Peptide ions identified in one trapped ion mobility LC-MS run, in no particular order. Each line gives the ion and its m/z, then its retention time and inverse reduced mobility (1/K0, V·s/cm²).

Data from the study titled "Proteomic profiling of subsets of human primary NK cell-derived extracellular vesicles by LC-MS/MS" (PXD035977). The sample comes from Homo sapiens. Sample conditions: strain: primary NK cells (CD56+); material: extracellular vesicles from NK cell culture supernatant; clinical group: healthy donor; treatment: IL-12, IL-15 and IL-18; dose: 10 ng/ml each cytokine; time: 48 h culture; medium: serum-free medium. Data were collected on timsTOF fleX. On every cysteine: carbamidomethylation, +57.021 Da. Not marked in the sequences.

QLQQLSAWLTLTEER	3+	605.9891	47.8	0.896
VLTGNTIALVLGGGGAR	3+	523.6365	40.0	0.856
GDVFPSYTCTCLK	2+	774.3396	27.3	1.036
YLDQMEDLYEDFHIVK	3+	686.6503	46.0	0.928
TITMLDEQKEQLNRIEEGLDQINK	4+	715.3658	39.7	0.947
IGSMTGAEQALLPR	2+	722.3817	29.0	0.990
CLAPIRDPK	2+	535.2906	10.5	0.882
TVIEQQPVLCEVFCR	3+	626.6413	38.7	0.878
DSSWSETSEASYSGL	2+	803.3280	33.8	1.003
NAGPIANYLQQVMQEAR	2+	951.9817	49.3	1.147
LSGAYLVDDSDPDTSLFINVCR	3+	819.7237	46.7	1.052
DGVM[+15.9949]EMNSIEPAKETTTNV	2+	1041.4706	25.4	1.193
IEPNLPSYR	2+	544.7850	20.2	0.861
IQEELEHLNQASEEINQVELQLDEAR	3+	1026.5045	44.4	1.061
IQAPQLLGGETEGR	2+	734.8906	25.6	1.021
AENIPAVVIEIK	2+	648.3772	34.2	0.942
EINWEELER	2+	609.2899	28.8	0.910
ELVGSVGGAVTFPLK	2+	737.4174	37.9	1.107
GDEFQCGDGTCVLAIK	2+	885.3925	28.8	1.080
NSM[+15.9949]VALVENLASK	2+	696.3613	26.0	0.981
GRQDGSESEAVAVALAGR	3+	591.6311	20.9	0.892
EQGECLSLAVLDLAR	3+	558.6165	45.9	0.869
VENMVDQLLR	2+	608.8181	32.8	0.915
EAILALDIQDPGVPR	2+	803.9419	40.4	1.070
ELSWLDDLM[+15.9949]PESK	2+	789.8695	41.6	1.039
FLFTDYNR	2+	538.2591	27.5	0.867
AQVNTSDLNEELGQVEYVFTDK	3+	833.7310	49.6	1.036
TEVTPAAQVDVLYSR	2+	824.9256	28.9	1.075
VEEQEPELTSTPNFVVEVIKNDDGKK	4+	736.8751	37.6	0.987
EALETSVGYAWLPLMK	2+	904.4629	51.7	1.144
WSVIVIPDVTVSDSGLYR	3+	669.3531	53.0	0.949
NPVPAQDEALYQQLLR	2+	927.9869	37.7	1.125
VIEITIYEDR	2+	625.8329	29.1	0.955
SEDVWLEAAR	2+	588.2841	25.1	0.893
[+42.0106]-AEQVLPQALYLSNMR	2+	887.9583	52.1	1.165
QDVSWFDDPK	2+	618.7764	26.1	0.932
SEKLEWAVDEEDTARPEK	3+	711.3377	18.7	0.938
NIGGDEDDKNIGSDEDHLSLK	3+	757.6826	18.6	0.960
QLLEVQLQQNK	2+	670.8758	23.7	0.983
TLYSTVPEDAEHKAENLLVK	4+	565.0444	30.1	0.858
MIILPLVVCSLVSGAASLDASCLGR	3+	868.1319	65.3	1.140
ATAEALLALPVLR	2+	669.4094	46.4	1.054
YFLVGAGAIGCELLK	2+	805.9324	47.2	1.078
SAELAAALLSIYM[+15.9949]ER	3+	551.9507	50.0	0.902
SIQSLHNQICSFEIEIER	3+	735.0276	37.3	0.891
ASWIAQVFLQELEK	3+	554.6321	57.5	0.862
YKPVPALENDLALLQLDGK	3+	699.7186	43.3	0.892
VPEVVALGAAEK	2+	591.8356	23.6	0.897
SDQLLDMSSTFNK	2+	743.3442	30.7	0.987
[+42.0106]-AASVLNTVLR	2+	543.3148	48.4	0.891
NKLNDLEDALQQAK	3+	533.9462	27.1	0.860
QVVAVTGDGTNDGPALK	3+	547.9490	19.8	0.884
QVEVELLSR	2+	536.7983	24.0	0.863
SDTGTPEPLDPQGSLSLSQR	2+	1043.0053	29.3	1.167
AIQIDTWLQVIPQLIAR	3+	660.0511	62.7	0.925
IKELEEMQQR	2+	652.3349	11.7	0.953
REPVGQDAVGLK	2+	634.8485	11.2	0.901
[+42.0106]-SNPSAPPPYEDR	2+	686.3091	16.8	0.938